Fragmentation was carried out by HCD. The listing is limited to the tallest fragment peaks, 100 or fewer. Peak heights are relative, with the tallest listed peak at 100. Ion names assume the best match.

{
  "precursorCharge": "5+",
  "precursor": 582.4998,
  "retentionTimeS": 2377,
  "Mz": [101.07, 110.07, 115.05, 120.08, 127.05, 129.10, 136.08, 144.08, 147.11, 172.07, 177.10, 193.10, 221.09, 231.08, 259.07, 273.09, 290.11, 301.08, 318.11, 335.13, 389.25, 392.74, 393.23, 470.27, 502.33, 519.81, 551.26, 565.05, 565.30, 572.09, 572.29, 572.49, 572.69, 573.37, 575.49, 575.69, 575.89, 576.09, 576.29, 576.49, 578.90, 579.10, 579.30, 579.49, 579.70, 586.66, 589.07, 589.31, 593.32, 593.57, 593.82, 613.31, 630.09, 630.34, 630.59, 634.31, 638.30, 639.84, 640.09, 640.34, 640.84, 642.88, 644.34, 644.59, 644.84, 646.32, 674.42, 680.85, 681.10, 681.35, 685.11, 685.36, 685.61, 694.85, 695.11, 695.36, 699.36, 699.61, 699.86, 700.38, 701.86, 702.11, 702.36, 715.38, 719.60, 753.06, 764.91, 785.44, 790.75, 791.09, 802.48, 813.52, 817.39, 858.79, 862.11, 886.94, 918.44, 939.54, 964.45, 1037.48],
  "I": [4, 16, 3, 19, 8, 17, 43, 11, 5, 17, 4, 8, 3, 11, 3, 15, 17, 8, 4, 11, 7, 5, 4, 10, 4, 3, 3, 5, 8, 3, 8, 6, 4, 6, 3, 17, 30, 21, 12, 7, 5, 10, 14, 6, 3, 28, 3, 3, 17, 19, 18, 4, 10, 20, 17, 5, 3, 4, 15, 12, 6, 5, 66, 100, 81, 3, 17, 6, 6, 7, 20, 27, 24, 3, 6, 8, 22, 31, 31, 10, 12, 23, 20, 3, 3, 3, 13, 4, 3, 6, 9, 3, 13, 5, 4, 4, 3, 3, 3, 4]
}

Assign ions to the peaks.
y3 +KKN 389.25; y4 +I 502.33; y5 +A 573.37; y6 +T 674.42; y7 +Q 802.48; y8 +H 939.54; y8 2+ 470.27; y9 2+ +V 519.81; y11 2+ +VF 642.88; y13 2+ +ED 764.91; y15 3+ +TK 586.66; y19 3+ 753.06; y20 3+ +I 790.75; y22 3+ +GF 858.79; b2 +NG 172.07; b3 +Y 335.13; y1-H2O 115.05; y7-H2O 2+ 392.74; y7-NH3 2+ 393.23; b3-NH3 318.11; a2 144.08; precursor-H2O 5+ 578.90; precursor-NH3 5+ 579.10; immonium Q 101.07; immonium H 110.07; immonium F 120.08; immonium Y 136.08; precursor-NH3 5+ iso1 579.30; precursor-NH3 5+ iso2 579.49; y20 3+ iso1 791.09

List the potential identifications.
NGYGFINRNDTKEDVFVHQTAIKKN 99%

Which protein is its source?
Y-box-binding protein 1 (YBX1, P67809), residues 70 to 94; the same sequence is also encoded elsewhere (other genes: 1).